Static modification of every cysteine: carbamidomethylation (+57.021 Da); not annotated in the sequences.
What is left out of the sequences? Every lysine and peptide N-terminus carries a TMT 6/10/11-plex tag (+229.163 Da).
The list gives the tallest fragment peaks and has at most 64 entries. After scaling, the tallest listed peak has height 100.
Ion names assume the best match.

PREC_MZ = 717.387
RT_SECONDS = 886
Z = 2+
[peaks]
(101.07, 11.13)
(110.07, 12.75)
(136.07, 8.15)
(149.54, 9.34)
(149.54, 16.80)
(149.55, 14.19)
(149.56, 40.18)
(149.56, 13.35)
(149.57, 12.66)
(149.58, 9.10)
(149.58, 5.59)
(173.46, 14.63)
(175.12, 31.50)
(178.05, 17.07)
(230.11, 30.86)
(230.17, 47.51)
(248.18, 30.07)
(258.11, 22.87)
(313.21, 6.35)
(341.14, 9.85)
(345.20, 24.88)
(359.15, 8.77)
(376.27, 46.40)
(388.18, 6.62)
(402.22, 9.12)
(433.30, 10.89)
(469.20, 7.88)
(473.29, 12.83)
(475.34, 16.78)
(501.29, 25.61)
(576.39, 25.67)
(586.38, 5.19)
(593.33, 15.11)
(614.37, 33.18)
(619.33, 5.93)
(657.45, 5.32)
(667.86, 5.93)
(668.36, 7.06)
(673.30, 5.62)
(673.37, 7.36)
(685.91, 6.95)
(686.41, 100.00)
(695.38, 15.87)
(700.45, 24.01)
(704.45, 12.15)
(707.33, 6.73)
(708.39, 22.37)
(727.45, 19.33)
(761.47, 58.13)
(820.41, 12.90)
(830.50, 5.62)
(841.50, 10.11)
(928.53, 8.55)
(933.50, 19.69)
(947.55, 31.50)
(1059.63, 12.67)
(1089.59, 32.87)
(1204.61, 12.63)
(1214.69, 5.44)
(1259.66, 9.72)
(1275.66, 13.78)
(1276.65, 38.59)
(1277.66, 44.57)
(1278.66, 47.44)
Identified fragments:
175.12 y1 +R
707.33 y6
820.41 y7 +I
933.50 y8 +I
1089.59 y10 +GV
345.20 b1 +D
402.22 b2 +G
501.29 b3 +V
614.37 b4 +I
727.45 b5 +I
841.50 b6 +N
928.53 b7 +S
1259.66 b10 +TTE
388.18 y3-NH3
473.29 a3
586.38 a4
708.39 precursor-H2O++
230.17 tag ion
Candidate: DGVIINSTTER
Confidence in the match: 90%
Next best: n/a
Chemical formula: C57[13C]4H105N16[15N]O22
Intensity explained: 28%
Bond coverage: 8 of 10
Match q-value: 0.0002
Residues the ladder does not order: T8-E10

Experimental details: Sampled organism(s): Thermochaetoides thermophila. Recorded for this sample: strain: CGMCC 3.17990; material: mycelium; medium: CCM medium; time: 3 days growth; temperature: 30, 50 and 55 °C mixed in one TMT set; fraction: 9. Digestion of the proteins employed trypsin. Note that the data were acquired on Q Exactive Plus with HCD fragmentation.